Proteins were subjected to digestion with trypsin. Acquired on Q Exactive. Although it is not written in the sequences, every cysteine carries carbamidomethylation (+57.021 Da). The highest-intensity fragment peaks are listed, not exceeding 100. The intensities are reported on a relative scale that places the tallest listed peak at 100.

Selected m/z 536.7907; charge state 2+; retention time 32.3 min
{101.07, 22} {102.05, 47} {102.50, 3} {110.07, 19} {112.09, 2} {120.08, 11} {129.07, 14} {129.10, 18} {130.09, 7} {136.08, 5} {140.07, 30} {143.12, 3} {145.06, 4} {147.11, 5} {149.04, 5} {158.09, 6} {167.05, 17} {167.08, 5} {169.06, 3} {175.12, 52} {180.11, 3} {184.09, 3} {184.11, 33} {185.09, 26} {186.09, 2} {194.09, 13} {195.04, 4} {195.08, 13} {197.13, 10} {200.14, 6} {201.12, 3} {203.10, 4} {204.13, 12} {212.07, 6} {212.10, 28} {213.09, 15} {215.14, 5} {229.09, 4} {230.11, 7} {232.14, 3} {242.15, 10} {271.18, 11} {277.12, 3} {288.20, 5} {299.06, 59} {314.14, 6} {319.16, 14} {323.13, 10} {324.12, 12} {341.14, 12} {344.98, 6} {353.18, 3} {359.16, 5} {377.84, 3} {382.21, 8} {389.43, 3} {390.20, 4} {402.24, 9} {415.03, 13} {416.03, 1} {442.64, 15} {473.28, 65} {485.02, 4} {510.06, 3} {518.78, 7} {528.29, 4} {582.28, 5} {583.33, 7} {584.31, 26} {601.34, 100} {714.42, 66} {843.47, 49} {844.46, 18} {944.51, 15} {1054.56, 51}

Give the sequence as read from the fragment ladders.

From precursor m/z 536.7907 and charge 2+, the neutral mass comes to 1071.567 Da.

y ladder, starting at 19.018 for water plus a proton, read from the C-terminus:
y1 175.12: +156.10 = R
y2 288.20: +113.08 = L/I
y3 402.24: +114.04 = N
y4 473.28: +71.04 = A
y5 601.34: +128.06 = Q
y6 714.42: +113.08 = L/I
y7 843.47: +129.05 = E
y8 944.51: +101.04 = T
Going from the last y ion to the whole peptide (MH+): 128.06 = Q

The match is QTEIQANIR (calculated mass 1071.567 Da). The steps do not tell L from I, so the letters chosen there are not shown by the ladders.

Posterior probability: 0.99
Assignments:
- y_1+ +R, 175.12
- y_2+ +I, 288.20
- y_3+ +N, 402.24
- y_4+ +A, 473.28
- y_5+ +Q, 601.34
- y_6+ +I, 714.42
- y_7+ +E, 843.47
- y_8+ +T, 944.51
- b_2+ +QT, 230.11
- y_1-NH3+, 158.09
- y_2-NH3+, 271.18
- y_5-NH3+, 584.31
- b_2-H2O+, 212.10
- b_2-NH3+, 213.09
- b_3-H2O+, 341.14
- a_1+, 101.07
- AN internal, 186.09
- IQ internal, 242.15
- QAN internal, 314.14
- immonium E, 102.05
- immonium R-NH3, 112.09